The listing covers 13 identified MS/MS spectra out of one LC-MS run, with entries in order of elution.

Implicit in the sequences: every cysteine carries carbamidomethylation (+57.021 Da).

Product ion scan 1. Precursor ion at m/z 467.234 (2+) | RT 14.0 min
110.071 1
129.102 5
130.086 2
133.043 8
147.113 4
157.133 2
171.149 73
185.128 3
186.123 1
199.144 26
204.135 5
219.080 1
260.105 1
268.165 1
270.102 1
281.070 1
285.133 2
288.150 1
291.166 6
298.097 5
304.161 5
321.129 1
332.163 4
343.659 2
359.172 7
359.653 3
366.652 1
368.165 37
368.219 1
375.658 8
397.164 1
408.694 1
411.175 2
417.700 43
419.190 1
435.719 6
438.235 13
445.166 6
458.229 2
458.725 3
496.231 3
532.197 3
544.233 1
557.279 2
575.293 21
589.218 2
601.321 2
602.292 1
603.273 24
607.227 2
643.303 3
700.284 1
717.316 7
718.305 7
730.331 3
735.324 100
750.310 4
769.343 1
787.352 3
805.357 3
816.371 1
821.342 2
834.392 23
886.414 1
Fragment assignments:
y1+ +K	147.113
y2+ +G	204.135
y3+ +S	291.166
y4+ +F	438.235
y5+ +H	575.293
y5++	288.150
y6+ +C	735.324
y6++	368.165
y7+ +V	834.392
y7++	417.700
b2+ +VV	199.144
b3+ +C	359.172
b4+ +H	496.231
b5+ +F	643.303
b6+ +S	730.331
b7+ +G	787.352
y1-H2O+	129.102
y1-NH3+	130.086
y2-H2O+	186.123
y5-H2O+	557.279
y6-H2O+	717.316
y6-NH3++	359.653
y7-H2O++	408.694
b7-H2O+	769.343
a2+	171.149
prec-H2O++	458.229
prec-NH3++	458.725
internal VC	260.105
internal CH-CO	270.102
internal HF	285.133
internal CH	298.097
internal VCH	397.164
internal CHF	445.166
internal CHFS	532.197
internal VCHF	544.233
immonium H	110.071
immonium C(cam)	133.043
Plausible peptides:
1) VVCHFSGK 0.99
Bonds covered: 7 of 7

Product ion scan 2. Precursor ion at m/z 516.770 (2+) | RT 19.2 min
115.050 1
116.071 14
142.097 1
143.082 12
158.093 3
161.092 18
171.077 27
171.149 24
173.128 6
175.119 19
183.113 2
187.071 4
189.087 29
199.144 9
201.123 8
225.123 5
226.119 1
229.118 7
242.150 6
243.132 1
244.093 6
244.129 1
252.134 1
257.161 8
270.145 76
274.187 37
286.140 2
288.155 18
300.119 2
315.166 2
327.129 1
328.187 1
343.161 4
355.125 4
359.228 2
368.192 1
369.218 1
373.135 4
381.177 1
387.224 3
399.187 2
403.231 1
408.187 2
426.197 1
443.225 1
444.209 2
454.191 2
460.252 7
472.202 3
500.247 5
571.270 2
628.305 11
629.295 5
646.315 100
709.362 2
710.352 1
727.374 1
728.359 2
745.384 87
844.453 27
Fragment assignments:
y1+ +R	175.119
y2+ +V	274.187
y3+ +E	403.231
y4+ +G	460.252
y6+ +EG	646.315
y7+ +V	745.384
y8+ +V	844.453
b2+ +ST	189.087
b3+ +V	288.155
b4+ +V	387.224
y1-NH3+	158.093
y2-NH3+	257.161
y4-NH3+	443.225
y5-NH3+	500.247
y6-H2O+	628.305
y6-NH3+	629.295
y7-H2O+	727.374
y7-NH3+	728.359
b2-H2O+	171.077
b3-H2O+	270.145
b4-H2O+	369.218
a2+	161.092
a4+	359.228
internal GG	115.050
internal VV-CO	171.149
internal TV-CO	173.128
internal TV-H2O	183.113
internal EG	187.071
internal VV	199.144
internal TV	201.123
internal VE	229.118
internal EGG	244.093
internal VEG	286.140
internal VVE	328.187
internal VEGG	343.161
internal EGGE	373.135
Plausible peptides:
1) STVVEGGEVR 0.99
Bonds covered: 7 of 9

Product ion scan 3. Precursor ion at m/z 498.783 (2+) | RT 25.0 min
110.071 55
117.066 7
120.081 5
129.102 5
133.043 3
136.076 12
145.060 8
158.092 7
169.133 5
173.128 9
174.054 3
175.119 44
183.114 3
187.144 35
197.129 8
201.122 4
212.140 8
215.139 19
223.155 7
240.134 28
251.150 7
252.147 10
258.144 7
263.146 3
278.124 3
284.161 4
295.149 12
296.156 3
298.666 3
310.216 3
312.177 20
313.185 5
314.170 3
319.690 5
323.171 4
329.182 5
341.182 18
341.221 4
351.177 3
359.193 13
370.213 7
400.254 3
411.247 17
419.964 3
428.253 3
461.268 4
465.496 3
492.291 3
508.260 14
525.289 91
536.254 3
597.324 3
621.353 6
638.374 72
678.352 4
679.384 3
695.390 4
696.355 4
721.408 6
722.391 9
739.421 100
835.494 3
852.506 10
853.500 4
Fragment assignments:
y1+ +R	175.119
y2+ +H	312.177
y3+ +V	411.247
y4+ +N	525.289
y4++	263.146
y5+ +I	638.374
y5++	319.690
y6+ +T	739.421
y6++	370.213
y7+ +L	852.506
b2+ +GS	145.060
b3+ +L	258.144
b4+ +T	359.193
y1-NH3+	158.092
y2-NH3+	295.149
y4-NH3+	508.260
y5-NH3+	621.353
y6-H2O+	721.408
y6-NH3+	722.391
y8-H2O++	461.268
b3-H2O+	240.134
b4-H2O+	341.182
a2+	117.066
internal SL-CO	173.128
internal SL-H2O	183.114
internal LT-CO	187.144
internal LT-H2O	197.129
internal SL	201.122
internal LT	215.139
internal TIN	329.182
internal NVH	351.177
internal TINV	428.253
immonium H	110.071
Plausible peptides:
1) GSLTINVHR 0.99
Bonds covered: 7 of 8

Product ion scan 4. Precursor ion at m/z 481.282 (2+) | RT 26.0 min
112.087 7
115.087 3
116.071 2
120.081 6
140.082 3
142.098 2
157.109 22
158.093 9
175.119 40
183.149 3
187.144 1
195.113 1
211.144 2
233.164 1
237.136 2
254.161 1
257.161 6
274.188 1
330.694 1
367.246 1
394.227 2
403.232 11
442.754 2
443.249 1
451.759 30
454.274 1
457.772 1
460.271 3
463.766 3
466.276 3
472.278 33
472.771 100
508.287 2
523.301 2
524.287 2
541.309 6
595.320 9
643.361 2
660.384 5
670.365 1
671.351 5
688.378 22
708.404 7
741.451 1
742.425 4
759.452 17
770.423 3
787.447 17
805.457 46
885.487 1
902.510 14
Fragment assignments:
y1+ +R	175.119
y2+ +V	274.188
y4+ +SF	508.287
y5+ +S	595.320
y6+ +L	708.404
y7+ +P	805.457
y7++	403.232
b2+ +RP	254.161
b3+ +L	367.246
b4+ +S	454.274
b5+ +S	541.309
b6+ +F	688.378
b7+ +V	787.447
b7++	394.227
y1-H2O+	157.109
y1-NH3+	158.093
y2-NH3+	257.161
b2-NH3+	237.136
b5-H2O+	523.301
b5-NH3+	524.287
b6-H2O+	670.365
b6-NH3+	671.351
b7-NH3+	770.423
a6+	660.384
a7+	759.452
prec-H2O++	472.278
prec-NH3++	472.771
internal PL-CO	183.149
internal PL	211.144
immonium R-NH3	112.087
immonium F	120.081
Plausible peptides:
1) RPLSSFVR 0.99
Bonds covered: 7 of 7

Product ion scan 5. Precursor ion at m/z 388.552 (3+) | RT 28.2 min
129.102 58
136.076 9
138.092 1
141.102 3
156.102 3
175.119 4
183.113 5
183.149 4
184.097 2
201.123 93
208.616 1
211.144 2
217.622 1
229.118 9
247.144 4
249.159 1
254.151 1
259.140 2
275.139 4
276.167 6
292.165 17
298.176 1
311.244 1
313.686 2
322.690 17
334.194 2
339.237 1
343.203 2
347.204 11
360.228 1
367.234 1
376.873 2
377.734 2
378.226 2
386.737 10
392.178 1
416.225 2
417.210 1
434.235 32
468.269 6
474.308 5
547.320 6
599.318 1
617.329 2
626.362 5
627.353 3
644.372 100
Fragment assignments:
y1+ +R	175.119
y2+ +T	276.167
y3+ +A	347.204
y4+ +S	434.235
y4++	217.622
y5+ +L	547.320
y6+ +P	644.372
y6++	322.690
y7++ +K	386.737
y8++ +Y	468.269
b2+ +DL	229.118
b3+ +Y	392.178
b5+ +KP	617.329
y2-NH3+	259.140
y4-H2O+	416.225
y4-NH3+	417.210
y4-H2O++	208.616
y6-H2O+	626.362
y6-H2O++	313.686
y7-H2O++	377.734
y7-NH3++	378.226
b5-H2O+	599.318
a2+	201.123
internal PL-CO	183.149
internal PL	211.144
internal YK	292.165
internal PLS	298.176
internal KPL	339.237
immonium Y	136.076
Plausible peptides:
1) DLYKPLSATR 0.99
Bonds covered: 8 of 9

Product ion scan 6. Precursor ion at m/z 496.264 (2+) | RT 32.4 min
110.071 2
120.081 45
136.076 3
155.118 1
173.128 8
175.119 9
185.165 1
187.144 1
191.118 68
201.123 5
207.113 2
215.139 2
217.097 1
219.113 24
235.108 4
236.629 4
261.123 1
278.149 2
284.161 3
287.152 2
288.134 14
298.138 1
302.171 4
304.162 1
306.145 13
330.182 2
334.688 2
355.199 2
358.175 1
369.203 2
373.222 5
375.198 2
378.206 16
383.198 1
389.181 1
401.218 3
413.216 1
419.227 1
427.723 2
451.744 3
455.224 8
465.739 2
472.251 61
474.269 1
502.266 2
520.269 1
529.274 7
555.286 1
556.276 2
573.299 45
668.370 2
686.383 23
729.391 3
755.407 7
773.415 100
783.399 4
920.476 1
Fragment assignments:
y1+ +R	175.119
y2+ +E	304.162
y3+ +A	375.198
y4+ +P	472.251
y4++	236.629
y5+ +T	573.299
y5++	287.152
y6+ +L	686.383
y7+ +S	773.415
y8+ +F	920.476
b2+ +AF	219.113
b3+ +S	306.145
b4+ +L	419.227
y3-NH3+	358.175
y4-NH3+	455.224
y5-H2O+	555.286
y5-NH3+	556.276
y6-H2O+	668.370
y6-H2O++	334.688
y7-H2O+	755.407
y7-H2O++	378.206
y8-H2O++	451.744
b3-H2O+	288.134
b4-H2O+	401.218
b5-H2O+	502.266
a2+	191.118
a3+	278.149
internal SL-CO	173.128
internal LT-CO	187.144
internal SL	201.123
internal FS-CO	207.113
internal LT	215.139
internal FS-H2O	217.097
internal FS	235.108
internal SLT-H2O	284.161
internal PAE	298.138
internal SLT	302.171
immonium F	120.081
Plausible peptides:
1) AFSLTPAER 0.99
Bonds covered: 8 of 8

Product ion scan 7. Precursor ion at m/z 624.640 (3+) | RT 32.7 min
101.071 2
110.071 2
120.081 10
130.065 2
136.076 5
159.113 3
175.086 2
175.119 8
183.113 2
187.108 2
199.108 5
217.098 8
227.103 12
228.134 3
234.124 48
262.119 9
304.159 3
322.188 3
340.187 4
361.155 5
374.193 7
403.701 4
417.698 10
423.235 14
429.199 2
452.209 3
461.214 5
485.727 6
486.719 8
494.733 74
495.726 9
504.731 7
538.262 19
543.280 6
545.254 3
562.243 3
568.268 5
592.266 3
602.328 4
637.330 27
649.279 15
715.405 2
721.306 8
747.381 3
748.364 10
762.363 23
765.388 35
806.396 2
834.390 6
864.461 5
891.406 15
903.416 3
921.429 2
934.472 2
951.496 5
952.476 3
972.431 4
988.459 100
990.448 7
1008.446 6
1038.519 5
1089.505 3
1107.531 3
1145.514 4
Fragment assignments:
y1+ +R	175.119
y2+ +F	322.188
y3+ +T	423.235
y4+ +D	538.262
y5+ +V	637.330
y6+ +Q	765.388
y7+ +V	864.461
y8+ +S	951.496
y9+ +S	1038.519
b4+	429.199
b5+ +Y	592.266
b6+ +E	721.306
b6++	361.155
b7+ +L	834.390
b7++	417.698
b8+ +S	921.429
b8++	461.214
b9+ +S	1008.446
b9++	504.731
b10+ +V	1107.531
y6-H2O+	747.381
y6-NH3+	748.364
y6-H2O++	374.193
y8-NH3+	934.472
b8-H2O+	903.416
b8-H2O++	452.209
b9-H2O+	990.448
b9-H2O++	495.726
b10-H2O+	1089.505
b10-H2O++	545.254
a7+	806.396
immonium Q	101.071
immonium H	110.071
immonium F	120.081
immonium Y	136.076
Plausible peptides:
1) GPHHYELSSVQVDTFR 0.99
Bonds covered: 12 of 15

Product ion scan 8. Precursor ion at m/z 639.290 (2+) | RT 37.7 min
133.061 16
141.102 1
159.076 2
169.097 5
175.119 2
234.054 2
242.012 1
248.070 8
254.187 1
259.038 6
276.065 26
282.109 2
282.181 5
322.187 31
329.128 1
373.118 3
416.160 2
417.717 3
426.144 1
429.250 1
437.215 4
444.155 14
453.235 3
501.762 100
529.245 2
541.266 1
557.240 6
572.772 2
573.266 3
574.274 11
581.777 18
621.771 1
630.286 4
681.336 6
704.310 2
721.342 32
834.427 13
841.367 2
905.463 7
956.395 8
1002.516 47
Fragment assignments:
y1+ +R	175.119
y2+ +F	322.187
y3+ +D	437.215
y4+ +H	574.274
y5+ +F	721.342
y6+ +I	834.427
y6++	417.717
y7+ +A	905.463
y7++	453.235
y8+ +P	1002.516
y8++	501.762
y9++ +C	581.777
b2+ +DC	276.065
b3+ +P	373.118
b4+ +A	444.155
b5+ +I	557.240
b6+ +F	704.310
b7+ +H	841.367
b8+ +D	956.395
y9-H2O++	572.772
y9-NH3++	573.266
b4-H2O+	426.144
a2+	248.070
a4+	416.160
a5+	529.245
prec-H2O++	630.286
internal PA-CO	141.102
internal PA	169.097
internal PAI	282.181
internal CPA	329.128
internal PAIF	429.250
internal PAIFHD	681.336
Plausible peptides:
1) DCPAIFHDFR 0.99
Bonds covered: 9 of 9

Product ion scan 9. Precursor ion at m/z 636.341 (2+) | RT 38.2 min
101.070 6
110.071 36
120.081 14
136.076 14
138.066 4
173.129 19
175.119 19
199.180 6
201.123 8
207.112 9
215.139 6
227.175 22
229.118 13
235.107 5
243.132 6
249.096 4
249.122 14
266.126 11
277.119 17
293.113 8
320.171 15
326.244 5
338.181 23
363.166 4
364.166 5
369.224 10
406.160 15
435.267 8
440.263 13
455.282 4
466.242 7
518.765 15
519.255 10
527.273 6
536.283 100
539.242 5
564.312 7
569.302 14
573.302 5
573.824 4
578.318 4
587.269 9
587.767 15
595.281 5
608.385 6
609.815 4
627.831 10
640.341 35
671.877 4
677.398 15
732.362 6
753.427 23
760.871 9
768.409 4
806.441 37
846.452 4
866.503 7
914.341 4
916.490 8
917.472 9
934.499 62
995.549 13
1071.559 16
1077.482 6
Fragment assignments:
y1+ +R	175.119
y3+ +FL	435.267
y4+ +E	564.312
y5+ +L	677.398
y6+ +E	806.441
y7+ +Q	934.499
y8+ +H	1071.559
y8++	536.283
b2+ +SL	201.123
b3+ +H	338.181
b4+ +Q	466.242
b5+ +E	595.281
y7-H2O+	916.490
y7-NH3+	917.472
y8-H2O++	527.273
b3-H2O+	320.171
a2+	173.129
prec-NH3++	627.831
internal EL-CO	215.139
internal EL	243.132
internal EF-CO	249.122
internal HQ	266.126
internal EF	277.119
immonium Q	101.070
immonium H	110.071
immonium F	120.081
Plausible peptides:
1) SLHQELEFLR 0.99
Bonds covered: 7 of 9

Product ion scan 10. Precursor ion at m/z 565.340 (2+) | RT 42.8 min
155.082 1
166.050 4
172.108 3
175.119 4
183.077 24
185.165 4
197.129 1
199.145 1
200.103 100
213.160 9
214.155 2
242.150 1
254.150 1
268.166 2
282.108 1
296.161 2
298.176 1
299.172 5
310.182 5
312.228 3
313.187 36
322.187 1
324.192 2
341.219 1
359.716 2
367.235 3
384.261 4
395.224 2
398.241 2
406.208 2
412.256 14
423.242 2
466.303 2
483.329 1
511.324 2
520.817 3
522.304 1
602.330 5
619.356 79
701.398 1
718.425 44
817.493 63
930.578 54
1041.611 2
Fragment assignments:
y1+ +R	175.119
y2+ +F	322.187
y4+ +VT	522.304
y5+ +P	619.356
y5++	310.182
y6+ +V	718.425
y6++	359.716
y7+ +V	817.493
y8+ +I	930.578
b2+ +AQ	200.103
b3+ +I	313.187
b4+ +V	412.256
b5+ +V	511.324
y3-NH3+	406.208
y5-NH3+	602.330
y6-NH3+	701.398
y9-NH3+	1041.611
y9-H2O++	520.817
b2-NH3+	183.077
b3-NH3+	296.161
a2+	172.108
a4+	384.261
a5+	483.329
internal IV-CO	185.165
internal VP	197.129
internal VV	199.145
internal IV	213.160
internal QI-CO	214.155
internal QI	242.150
internal PVT	298.176
internal IVV	312.228
internal QIV	341.219
Plausible peptides:
1) AQIVVPVTFR 0.99
Bonds covered: 7 of 9

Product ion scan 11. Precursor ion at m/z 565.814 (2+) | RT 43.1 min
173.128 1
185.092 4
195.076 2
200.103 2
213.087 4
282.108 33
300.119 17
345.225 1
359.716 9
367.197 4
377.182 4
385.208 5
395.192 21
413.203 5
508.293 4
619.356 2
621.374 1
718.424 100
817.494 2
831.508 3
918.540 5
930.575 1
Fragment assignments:
y3+ +GLR	345.225
y4+ +Y	508.293
y5+ +I	621.374
y6+ +P	718.424
y6++	359.716
y7+ +I	831.508
y8+ +S	918.540
b2+ +DP	213.087
b3+ +S	300.119
b4+ +I	413.203
b2-H2O+	195.076
b3-H2O+	282.108
b4-H2O+	395.192
a2+	185.092
a4+	385.208
Plausible peptides:
1) DPSIPIYGLR 0.99
Bonds covered: 6 of 9

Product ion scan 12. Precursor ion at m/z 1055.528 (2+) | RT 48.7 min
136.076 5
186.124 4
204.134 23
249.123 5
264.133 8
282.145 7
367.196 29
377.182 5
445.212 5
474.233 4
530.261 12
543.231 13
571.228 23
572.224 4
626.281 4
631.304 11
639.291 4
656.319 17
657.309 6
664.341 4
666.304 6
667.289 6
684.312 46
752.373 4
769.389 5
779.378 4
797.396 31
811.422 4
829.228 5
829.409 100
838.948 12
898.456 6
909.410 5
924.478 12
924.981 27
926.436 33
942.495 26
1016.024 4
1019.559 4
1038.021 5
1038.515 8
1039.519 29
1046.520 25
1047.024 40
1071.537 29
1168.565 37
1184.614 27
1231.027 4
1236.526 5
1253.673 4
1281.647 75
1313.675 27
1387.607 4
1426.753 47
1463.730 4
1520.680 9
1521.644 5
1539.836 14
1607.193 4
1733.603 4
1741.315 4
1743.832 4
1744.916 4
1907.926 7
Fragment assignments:
y2+ +GK	204.134
y3+ +Y	367.196
y4+ +Y	530.261
y5+ +T	631.304
y7+ +PT	829.409
y8+ +I	942.495
y9+ +E	1071.537
y10+ +I	1184.614
y11+ +E	1313.675
y12+ +L	1426.753
y13+ +L	1539.836
y14++ +H	838.948
y16++ +GN	924.478
b5+	571.228
b6+ +L	684.312
b7+ +L	797.396
b8+ +E	926.436
b9+ +I	1039.519
b10+ +E	1168.565
b11+ +I	1281.647
y2-H2O+	186.124
b6-H2O+	666.304
b6-NH3+	667.289
b7-H2O+	779.378
b8-NH3+	909.410
a5+	543.231
a6+	656.319
prec-H2O++	1046.520
prec-NH3++	1047.024
internal PTTYY	626.281
immonium Y	136.076
y16++ M+1	924.981
Plausible peptides:
1) FDGNHLLEIEIPTTYYGK 0.99
Bonds covered: 13 of 17

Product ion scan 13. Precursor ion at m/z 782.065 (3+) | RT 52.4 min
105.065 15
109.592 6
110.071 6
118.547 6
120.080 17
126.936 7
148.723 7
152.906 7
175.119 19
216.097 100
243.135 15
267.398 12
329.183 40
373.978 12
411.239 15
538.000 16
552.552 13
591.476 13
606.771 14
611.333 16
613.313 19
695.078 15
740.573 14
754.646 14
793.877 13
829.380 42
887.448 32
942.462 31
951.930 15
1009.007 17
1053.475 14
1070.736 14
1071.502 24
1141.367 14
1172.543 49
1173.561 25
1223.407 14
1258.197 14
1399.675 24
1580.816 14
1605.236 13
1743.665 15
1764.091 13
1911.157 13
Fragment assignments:
y1+ +R	175.119
y3+ +VH	411.239
y5+ +SD	613.313
y7+ +SE	829.380
y8+ +L	942.462
y9+ +E	1071.502
y10+ +T	1172.543
y12+ +NL	1399.675
y16++	887.448
b2+ +SQ	216.097
b3+ +I	329.183
y14-NH3++	793.877
internal LE	243.135
immonium H	110.071
immonium F	120.080
Plausible peptides:
1) SQILEGLGFNLTELSESDVHR 0.99
Bonds covered: 11 of 20

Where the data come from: Recorded for this sample: run type: standard. Fragment ions were generated by HCD. Sample: chemically synthesised peptides.